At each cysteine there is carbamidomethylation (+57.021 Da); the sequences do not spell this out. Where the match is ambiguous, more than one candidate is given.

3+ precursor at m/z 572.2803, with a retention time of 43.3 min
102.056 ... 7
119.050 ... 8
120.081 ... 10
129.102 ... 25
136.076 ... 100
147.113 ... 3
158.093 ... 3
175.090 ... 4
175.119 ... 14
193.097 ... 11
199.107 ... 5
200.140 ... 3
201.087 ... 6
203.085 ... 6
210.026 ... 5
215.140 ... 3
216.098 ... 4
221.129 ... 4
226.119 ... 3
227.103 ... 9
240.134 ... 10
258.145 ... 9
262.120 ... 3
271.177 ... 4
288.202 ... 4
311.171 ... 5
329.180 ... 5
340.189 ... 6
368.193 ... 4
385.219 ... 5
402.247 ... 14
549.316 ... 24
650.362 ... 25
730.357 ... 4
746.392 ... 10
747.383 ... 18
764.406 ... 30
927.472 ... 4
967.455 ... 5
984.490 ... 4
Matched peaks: y1 at 175.119, y2 at 288.202, y3 at 402.247, y4 at 549.316, y5 at 650.362, y6 at 764.406, y7 at 927.472, y8 at 984.490, b2 at 258.145, b3 at 329.180, y1-NH3 at 158.093, y2-NH3 at 271.177, y3-NH3 at 385.219, y6-H2O at 746.392, y6-NH3 at 747.383, y8-NH3 at 967.455, b2-H2O at 240.134, b3-H2O at 311.171, a1 at 102.056, AM-CO internal at 175.090, KA internal at 200.140, AE internal at 201.087, AM internal at 203.085, NT internal at 216.098, FN internal at 262.120, Imm-F at 120.081, Imm-Y at 136.076
Peptide call: EKAMAEAGYNTFNLR 99%
Modifications: none | Chemical formula: C74H115N21O24S | Calculated monoisotopic mass: 1713.8145 Da | Matched intensity: 79% | Bonds covered: 10 of 14 | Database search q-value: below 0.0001 | Protein: Tyrosine phenol-lyase (tpl, A0A0B7GY79) | Residues: 31-45

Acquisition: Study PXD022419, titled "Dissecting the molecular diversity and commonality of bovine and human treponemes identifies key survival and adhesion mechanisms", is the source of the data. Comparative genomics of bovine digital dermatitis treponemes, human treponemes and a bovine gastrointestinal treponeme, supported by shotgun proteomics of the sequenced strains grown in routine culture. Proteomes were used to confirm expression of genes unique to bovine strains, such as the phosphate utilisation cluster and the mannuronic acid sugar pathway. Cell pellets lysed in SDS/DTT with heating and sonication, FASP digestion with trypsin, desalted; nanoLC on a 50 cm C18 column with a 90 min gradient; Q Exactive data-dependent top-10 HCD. Conditions of this sample: material: cell pellet. Enzymatic digestion was performed using trypsin. These spectra were measured on Q Exactive.